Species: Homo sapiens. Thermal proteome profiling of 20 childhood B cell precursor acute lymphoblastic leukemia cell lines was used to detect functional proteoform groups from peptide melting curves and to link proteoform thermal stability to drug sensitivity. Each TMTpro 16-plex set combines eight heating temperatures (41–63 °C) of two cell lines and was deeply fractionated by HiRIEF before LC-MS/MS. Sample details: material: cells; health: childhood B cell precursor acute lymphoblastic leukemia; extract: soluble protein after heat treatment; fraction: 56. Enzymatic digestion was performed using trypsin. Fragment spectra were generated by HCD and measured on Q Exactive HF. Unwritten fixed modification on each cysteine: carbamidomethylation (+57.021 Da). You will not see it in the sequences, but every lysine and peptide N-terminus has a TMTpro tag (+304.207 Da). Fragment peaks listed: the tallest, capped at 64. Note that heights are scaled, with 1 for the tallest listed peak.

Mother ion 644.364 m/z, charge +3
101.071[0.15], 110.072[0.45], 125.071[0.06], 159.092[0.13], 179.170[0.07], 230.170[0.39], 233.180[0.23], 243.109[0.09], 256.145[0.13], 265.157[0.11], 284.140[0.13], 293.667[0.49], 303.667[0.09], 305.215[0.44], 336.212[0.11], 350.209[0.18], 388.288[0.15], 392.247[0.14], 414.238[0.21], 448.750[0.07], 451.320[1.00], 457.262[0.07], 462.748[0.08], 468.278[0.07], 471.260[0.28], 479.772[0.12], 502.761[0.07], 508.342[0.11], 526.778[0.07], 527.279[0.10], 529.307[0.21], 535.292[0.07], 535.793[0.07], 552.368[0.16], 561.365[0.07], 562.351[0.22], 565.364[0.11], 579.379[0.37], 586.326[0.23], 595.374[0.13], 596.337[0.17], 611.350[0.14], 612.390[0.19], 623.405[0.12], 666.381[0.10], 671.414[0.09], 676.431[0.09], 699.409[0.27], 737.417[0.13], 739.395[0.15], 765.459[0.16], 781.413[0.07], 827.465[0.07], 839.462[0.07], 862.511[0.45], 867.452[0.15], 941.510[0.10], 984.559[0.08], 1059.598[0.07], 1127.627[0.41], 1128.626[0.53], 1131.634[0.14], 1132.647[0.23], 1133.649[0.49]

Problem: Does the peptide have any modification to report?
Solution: Modifications to report: none.

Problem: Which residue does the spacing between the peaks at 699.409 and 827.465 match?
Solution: The spacing comes out at 128.056. That corresponds to glutamine (Q), residue mass 128.059.

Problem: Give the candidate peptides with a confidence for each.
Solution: SHGLQNQPWQK
ID confidence: very high

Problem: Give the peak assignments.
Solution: immonium Q at 101.071, immonium H at 110.072, immonium W at 159.092, QN internal at 243.109, PW-CO internal at 256.145, b2++ at 265.157, PW internal at 284.140, b3++ at 293.667, cleaved tag at 305.215, b4++ at 350.209, b1+ at 392.247, b5++ at 414.238, y1+ at 451.320, b6-NH3++ at 462.748, b6++ at 471.260, b7-NH3++ at 526.778, b2+ at 529.307, b7++ at 535.292, b7++ isotope at 535.793, y2-H2O+ at 561.365, y2-NH3+ at 562.351, y2+ at 579.379, b3+ at 586.326, a4+ at 671.414, b4+ at 699.409, y3+ at 765.459, b5+ at 827.465, y4+ at 862.511, b6+ at 941.510

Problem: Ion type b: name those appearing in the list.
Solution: b1, b2, b3, b4, b5, b6 and b7.

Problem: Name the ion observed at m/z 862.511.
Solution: The peak at m/z 862.511 comes from y4+, that is, the last 4 residues (PWQK), charge 1+.